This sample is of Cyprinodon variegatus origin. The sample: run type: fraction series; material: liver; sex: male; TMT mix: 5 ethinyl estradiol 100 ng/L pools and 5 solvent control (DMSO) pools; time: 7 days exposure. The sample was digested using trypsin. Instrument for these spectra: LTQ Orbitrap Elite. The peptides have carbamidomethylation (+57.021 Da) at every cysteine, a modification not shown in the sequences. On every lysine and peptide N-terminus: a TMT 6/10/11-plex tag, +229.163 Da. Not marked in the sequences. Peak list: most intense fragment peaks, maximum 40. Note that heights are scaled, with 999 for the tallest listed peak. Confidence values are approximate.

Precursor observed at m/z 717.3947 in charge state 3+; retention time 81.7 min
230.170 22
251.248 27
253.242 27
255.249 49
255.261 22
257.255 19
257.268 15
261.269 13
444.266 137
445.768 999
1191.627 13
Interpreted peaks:
- b6, 1191.627
- cleaved tag, 230.170
Proposed peptide: WESSKDPAEQTGK - low